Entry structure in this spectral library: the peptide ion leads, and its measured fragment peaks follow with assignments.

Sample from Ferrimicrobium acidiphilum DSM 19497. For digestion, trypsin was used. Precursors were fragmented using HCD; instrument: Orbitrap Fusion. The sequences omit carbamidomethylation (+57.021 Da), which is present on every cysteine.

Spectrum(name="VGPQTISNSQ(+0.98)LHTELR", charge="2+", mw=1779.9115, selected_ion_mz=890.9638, peaks={173.385: 10, 173.405: 8, 226.119: (11, "int PQ"), 283.141: (7, "int GPQ"), 288.203: (9, "y2"), 327.166: (6, "int PQT"), 366.179: 5, 382.210: (7, "b4"), 465.247: (8, "b5-H2O"), 518.294: (13, "y4"), 578.331: (14, "b6-H2O"), 596.346: (4, "b6"), 655.354: (15, "y5"), 755.881: (5, "y13-NH3^2+"), 768.441: (11, "y6"), 795.405: (6, "b15-NH3^2+"), 795.907: (7, "b15-NH3^2+ M+1"), 803.918: (13, "b15^2+"), 812.921: (46, "y14^2+"), 832.421: (6, "y15-H2O^2+"), 832.918: (7, "y15-NH3^2+"), 841.433: (21, "y15^2+"), 873.447: 4, 881.957: (19, "parent-H2O^2+"), 882.457: (27, "parent-NH3^2+"), 897.478: (5, "y7"), 984.512: (17, "y8"), 1098.559: (22, "y9"), 1167.573: (6, "y10-H2O"), 1185.587: (100, "y10"), 1263.617: (8, "b12"), 1280.684: (5, "y11-H2O"), 1281.641: (5, "y11-NH3"), 1298.668: (41, "y11"), 1364.652: 5, 1382.712: (6, "y12-NH3"), 1399.717: (38, "y12"), 1493.697: 4, 1527.770: (4, "y13"), 1606.800: (4, "b15")})
ID confidence: 0.99

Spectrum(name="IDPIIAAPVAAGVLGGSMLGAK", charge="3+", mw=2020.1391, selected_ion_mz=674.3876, peaks={173.389: 14, 183.148: (5, "int PI-CO"), 211.144: (4, "int PI"), 229.118: (6, "b2"), 275.171: (7, "y3"), 326.171: (6, "b3"), 367.235: 8, 402.752: 7, 431.264: 12, 439.255: (7, "b4"), 466.302: (6, "int PIIAA"), 480.797: 7, 481.292: 8, 495.291: (4, "int PVAAGV"), 552.340: (9, "b5"), 566.334: 4, 581.332: 6, 623.376: (10, "b6"), 624.370: 6, 662.422: 7, 663.350: (25, "y7"), 665.355: 4, 694.415: (19, "b7"), 720.371: (100, "y8"), 733.454: 4, 750.451: 6, 833.457: (47, "y9"), 853.497: 4, 861.521: 21, 890.538: (4, "b9"), 932.526: (6, "y10"), 960.594: 7, 961.579: (8, "b10"), 989.544: (17, "y11"), 1039.569: 4, 1060.581: (6, "y12"), 1089.628: (19, "b12"), 1131.609: (4, "y13"), 1188.696: (7, "b13"), 1327.739: (7, "y15")})
ID confidence: 0.99

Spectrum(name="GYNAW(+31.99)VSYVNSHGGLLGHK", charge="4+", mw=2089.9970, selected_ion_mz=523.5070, peaks={173.394: 39, 174.055: 20, 193.097: (71, "a2"), 202.050: 9, 221.092: (16, "b2"), 223.108: (16, "int SY-CO"), 251.102: (9, "int SY"), 290.112: (8, "int AW(+31.99)"), 335.135: (15, "b3"), 341.197: (9, "y3"), 404.159: (13, "int NAW(+31.99)"), 406.174: (16, "b4"), 409.737: (13, "y8^2+"), 453.251: (8, "y9^2+"), 510.275: (45, "y10^2+"), 550.803: (8, "y11-H2O^2+"), 559.809: (99, "y11^2+"), 624.246: (24, "b5"), 632.835: (9, "y12-NH3^2+"), 641.341: (73, "y12^2+"), 675.849: (12, "y13-H2O^2+"), 676.350: (22, "y13-NH3^2+"), 676.841: 12, 681.407: (25, "y7"), 684.858: (100, "y13^2+"), 723.313: (12, "b6"), 725.377: (8, "y14-H2O^2+"), 725.886: (8, "y14-NH3^2+"), 734.389: (26, "y14^2+"), 751.331: 11, 790.434: 11, 818.464: (15, "y8"), 843.428: (14, "y15^2+"), 844.442: 10, 883.943: 14, 884.445: 18, 905.504: (13, "y9"), 914.385: 10, 915.411: 9, 1019.536: (16, "y10")})
ID confidence: 0.90